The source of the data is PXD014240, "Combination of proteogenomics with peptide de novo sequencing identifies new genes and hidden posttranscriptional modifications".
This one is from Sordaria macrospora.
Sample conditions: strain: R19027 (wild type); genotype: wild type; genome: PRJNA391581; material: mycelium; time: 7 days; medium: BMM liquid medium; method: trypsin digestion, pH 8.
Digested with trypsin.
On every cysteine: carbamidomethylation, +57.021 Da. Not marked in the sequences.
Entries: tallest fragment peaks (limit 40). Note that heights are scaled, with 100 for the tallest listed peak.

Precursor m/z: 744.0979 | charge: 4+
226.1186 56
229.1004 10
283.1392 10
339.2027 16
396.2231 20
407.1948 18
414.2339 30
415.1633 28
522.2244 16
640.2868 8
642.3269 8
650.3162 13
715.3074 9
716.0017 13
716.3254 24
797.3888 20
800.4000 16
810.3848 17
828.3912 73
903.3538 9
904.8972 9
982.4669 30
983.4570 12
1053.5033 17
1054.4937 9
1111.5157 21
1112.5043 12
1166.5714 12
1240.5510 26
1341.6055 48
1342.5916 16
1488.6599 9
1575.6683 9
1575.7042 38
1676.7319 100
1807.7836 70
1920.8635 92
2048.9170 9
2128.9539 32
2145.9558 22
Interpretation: GDKLPMGEPQLMTSFTEEGQFKDMEK
Estimated confidence: firm, 99%
PTMs: none; Chemical formula: C128H201N31O44S3; Explained intensity: 88%; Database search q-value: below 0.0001; From protein: DUF1264-domain-containing protein (SMACR_07746, A0A8S8ZQW5); Location: 189-214
Ion assignments: 407.19 y3, 522.22 y4, 650.32 y5, 797.39 y6, 982.47 y8, 1111.52 y9, 1240.55 y10, 1341.61 y11, 1488.66 y12, 1575.70 y13, 1676.73 y14, 1807.78 y15, 1920.86 y16, 2145.96 y18, 716.00 y18+++, 414.23 b4, 642.33 b6, 828.39 b8, 1053.50 b10, 1166.57 b11, 2048.92 b19, 2128.95 y18-NH3, 283.14 b3-H2O, 396.22 b4-H2O, 810.38 b8-H2O, 800.40 a8, 226.12 PQ internal, 229.10 PM internal, 339.20 PQL internal, 415.16 PMGE internal